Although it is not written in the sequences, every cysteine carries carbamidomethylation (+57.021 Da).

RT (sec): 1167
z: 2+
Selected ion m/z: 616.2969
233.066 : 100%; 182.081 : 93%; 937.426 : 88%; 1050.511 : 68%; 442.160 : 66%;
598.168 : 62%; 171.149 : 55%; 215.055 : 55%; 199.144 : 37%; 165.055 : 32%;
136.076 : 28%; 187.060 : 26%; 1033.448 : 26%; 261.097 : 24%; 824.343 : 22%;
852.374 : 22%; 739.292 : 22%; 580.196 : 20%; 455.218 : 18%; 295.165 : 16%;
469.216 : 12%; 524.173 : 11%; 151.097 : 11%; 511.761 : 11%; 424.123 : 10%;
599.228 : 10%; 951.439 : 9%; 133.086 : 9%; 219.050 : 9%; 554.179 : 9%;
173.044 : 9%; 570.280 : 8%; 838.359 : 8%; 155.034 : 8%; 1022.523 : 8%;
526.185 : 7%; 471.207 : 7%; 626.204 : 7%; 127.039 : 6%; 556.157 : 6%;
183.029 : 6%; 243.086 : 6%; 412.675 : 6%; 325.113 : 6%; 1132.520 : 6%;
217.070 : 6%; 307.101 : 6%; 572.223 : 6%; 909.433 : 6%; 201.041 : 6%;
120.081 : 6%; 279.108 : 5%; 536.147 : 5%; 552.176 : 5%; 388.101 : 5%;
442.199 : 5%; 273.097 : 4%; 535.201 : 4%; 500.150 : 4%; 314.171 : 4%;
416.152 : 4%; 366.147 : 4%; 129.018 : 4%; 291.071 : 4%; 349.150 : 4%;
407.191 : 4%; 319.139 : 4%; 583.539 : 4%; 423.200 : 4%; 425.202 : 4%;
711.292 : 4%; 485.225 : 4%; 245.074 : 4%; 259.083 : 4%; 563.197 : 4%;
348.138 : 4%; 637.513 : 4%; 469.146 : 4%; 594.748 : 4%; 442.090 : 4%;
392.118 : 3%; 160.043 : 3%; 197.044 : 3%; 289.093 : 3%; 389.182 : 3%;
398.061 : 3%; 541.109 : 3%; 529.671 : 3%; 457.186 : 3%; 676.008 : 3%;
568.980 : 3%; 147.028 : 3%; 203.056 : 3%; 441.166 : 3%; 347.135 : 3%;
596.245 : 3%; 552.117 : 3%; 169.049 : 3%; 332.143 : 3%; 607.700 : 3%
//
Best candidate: VVDEDHELIY (99%)
Modified residues: none
Calculated monoisotopic mass: 1230.5768 Da
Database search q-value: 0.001
Protein's organism: Homo sapiens
Measured neutral mass: 1230.579 Da
Order not shown by the fragments: E4-E7
Ions assigned: {"136.076": "imm. Y", "171.149": "a(2)", "182.081": "y(1)", "199.144": "b(2)", "295.165": "y(2)", "314.171": "b(3)", "412.675": "b(7)(2+)", "425.202": "b(4)-H2O", "469.216": "b(8)(2+)", "824.343": "b(7)", "909.433": "a(8)", "937.426": "b(8)", "1033.448": "y(8)", "1050.511": "b(9)", "1132.520": "y(9)"}

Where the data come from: This sample is of Homo sapiens origin. The peptides were not produced by a protease digestion step. Ion dissociation was performed by HCD.